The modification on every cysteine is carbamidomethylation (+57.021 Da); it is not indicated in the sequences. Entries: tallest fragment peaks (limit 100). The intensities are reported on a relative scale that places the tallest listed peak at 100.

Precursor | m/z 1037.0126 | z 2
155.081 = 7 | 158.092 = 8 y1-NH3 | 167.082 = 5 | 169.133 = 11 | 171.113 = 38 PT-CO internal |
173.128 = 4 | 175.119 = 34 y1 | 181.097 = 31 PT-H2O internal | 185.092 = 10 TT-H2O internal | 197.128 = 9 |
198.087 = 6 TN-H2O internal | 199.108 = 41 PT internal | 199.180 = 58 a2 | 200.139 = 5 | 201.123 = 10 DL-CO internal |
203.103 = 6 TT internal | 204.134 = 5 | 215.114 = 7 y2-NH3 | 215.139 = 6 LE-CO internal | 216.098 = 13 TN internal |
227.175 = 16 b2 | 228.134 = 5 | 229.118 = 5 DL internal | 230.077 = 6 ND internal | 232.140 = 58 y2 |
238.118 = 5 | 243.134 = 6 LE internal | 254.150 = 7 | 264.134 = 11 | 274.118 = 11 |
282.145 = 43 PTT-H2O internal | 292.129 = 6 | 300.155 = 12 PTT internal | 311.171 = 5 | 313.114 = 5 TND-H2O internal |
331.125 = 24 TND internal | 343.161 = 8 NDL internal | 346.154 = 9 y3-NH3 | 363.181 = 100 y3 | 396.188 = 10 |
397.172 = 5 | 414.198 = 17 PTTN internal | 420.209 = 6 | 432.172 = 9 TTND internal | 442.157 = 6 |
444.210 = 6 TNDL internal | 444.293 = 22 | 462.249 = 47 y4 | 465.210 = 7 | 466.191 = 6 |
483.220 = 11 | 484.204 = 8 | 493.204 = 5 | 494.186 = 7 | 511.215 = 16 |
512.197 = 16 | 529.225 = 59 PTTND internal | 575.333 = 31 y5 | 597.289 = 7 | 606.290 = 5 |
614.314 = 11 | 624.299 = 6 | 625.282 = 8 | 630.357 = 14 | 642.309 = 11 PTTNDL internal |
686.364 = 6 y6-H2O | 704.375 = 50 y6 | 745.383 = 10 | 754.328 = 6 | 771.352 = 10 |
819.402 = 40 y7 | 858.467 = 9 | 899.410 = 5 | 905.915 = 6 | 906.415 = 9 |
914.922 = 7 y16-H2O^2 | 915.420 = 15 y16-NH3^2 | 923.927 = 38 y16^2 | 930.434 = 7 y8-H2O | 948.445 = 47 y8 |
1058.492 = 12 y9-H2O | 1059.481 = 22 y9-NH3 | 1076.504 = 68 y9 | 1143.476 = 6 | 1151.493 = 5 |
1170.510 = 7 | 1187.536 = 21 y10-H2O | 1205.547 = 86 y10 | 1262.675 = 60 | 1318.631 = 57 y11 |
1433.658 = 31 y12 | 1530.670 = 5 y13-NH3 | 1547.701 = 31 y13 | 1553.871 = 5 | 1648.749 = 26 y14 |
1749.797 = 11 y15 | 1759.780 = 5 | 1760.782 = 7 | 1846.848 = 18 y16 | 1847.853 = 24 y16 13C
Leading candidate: LIPTTNDLEQEDELVMGR
P(correct): 0.99
Protein: HIT family protein (VSAL_I1295, B6EK30) | Protein positions: 47-64 | Taxon: Aliivibrio salmonicida | Residues whose order the peaks leave open: none

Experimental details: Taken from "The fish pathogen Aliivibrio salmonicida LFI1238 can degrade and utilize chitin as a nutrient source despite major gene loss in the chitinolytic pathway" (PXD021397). Organism(s): Aliivibrio salmonicida LFI1238. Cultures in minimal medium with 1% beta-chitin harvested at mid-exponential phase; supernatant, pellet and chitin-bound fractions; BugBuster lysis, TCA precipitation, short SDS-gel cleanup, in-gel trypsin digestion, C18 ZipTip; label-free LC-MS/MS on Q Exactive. Sample details: strain: LFI1238; medium: minimal medium with 1% beta-chitin as sole carbon source; time: mid-exponential phase. Proteins were proteolysed with trypsin. Instrument = Q Exactive; fragmentation = HCD.